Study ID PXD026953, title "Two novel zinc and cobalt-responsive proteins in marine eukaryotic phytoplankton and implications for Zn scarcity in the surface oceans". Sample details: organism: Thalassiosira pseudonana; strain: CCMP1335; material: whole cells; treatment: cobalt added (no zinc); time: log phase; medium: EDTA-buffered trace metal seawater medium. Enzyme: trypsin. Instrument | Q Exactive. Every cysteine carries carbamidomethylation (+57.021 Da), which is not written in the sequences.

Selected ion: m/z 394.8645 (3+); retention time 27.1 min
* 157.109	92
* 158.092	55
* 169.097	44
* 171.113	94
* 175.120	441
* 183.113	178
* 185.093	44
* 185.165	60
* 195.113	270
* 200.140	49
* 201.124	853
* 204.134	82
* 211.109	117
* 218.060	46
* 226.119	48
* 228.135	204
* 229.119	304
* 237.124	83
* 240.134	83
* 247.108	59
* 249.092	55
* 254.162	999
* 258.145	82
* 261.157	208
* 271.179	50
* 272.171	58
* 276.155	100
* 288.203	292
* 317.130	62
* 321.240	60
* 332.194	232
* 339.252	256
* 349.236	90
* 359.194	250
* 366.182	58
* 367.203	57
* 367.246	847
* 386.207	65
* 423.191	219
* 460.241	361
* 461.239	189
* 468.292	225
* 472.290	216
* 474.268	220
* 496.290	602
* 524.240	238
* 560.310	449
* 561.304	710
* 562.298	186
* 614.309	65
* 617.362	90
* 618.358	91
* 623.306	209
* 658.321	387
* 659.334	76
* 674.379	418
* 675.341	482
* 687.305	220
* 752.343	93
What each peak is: 276.155 is y2 +EK, 423.191 is y3 +M(+15.99), 524.240 is y4 +T, 687.305 is y5 +Y, 254.162 is b2 +RP, 367.246 is b3 +L, 496.290 is b4 +E, 258.145 is y2-H2O, 359.194 is y3-CH4SO, 460.241 is y4-CH4SO, 623.306 is y5-CH4SO, 752.343 is y6-CH4SO, 349.236 is b3-H2O, 175.120 is b3-H2O++, 240.134 is b4-NH3++, 339.252 is a3, 468.292 is a4
What it could be:
#1 RPLEYTM(+15.99)EK - very high, 99%
PTMs: oxidation on M7; Formula: C51H83N13O17S; Theoretical neutral mass: 1181.5751 Da; Share of listed intensity explained: 42%; Protein match: CRAL-TRIO domain-containing protein (THAPSDRAFT_24725, B8CBU4); Observed mass: 1181.572 Da; Residues the ladder does not order: R1-P2, E8-K9